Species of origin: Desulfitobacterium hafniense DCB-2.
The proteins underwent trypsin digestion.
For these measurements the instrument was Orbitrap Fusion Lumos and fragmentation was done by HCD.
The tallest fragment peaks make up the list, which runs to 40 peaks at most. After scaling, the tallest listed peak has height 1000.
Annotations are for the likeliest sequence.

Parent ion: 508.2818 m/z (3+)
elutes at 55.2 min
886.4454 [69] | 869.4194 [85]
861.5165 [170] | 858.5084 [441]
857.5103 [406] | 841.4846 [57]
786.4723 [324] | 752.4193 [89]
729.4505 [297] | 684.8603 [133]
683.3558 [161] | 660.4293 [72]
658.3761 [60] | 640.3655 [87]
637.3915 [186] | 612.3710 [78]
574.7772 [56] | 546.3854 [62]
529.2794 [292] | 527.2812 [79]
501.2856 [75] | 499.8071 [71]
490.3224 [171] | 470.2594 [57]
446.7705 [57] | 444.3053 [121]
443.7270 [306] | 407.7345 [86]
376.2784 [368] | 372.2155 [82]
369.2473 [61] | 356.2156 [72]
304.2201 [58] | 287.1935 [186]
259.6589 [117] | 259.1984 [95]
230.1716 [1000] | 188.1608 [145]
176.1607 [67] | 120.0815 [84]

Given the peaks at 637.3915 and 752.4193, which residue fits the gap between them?
The step is 115.0278; aspartate (D) has residue mass 115.0269 and matches it.

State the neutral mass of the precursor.
Using (m/z − 1.00728) × 3, the mass is 1521.824 Da.

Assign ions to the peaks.
376.2784 y(1), 490.3224 y(2), 637.3915 y(3), 752.4193 y(4), 886.4454 b(5), 443.7270 b(5)^2+, 529.2794 b(2)-NH3, 869.4194 b(5)-NH3, 120.0815 Imm-F, 230.1716 whole tag

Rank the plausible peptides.
[TMT6plex]-RC[Carbamidomethyl]PQDFNK[TMT6plex] - 0.99

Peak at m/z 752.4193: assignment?
Peak m/z 752.4193 -> y(4): the last 4 residues (DFNK), charge 1+.

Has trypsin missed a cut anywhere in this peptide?
No cut occurred after R1, so the count is 1.